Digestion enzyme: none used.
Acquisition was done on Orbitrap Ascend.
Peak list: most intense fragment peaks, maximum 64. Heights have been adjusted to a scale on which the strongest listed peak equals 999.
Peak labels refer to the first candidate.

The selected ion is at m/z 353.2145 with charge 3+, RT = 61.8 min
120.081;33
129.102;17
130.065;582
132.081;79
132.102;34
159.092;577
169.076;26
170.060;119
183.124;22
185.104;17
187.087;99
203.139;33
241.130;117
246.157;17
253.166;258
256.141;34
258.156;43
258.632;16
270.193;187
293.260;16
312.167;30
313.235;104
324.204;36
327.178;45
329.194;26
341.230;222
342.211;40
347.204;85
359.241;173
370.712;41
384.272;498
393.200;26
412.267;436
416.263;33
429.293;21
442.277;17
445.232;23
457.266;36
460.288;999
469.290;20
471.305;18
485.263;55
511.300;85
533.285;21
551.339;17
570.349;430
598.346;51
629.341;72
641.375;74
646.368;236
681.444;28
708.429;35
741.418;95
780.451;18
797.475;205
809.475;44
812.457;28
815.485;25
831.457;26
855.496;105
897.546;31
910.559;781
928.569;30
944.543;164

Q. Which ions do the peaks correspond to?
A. 132.102 = y_1 +L | 203.139 = y_2 +A | 359.241 = y_3 +R | 460.288 = y_4 +T | 646.368 = y_5 +W | 944.543 = y_8 +RAA | 270.193 = b_2 +IR | 341.230 = b_3 +A | 412.267 = b_4 +A | 598.346 = b_5 +W | 855.496 = b_7 +TR | 342.211 = y_3-NH3 | 442.277 = y_4-H2O | 629.341 = y_5-NH3 | 253.166 = b_2-NH3 | 324.204 = b_3-NH3 | 313.235 = a_3 | 384.272 = a_4 | 570.349 = a_5 | 258.156 = int(TR) | 329.194 = int(TRA) | 485.263 = int(RAAW) | 159.092 = imm. W

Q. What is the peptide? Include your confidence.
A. {"IRAAWTRAL": "99%"}

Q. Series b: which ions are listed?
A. b2, b3, b4, b5 and b7.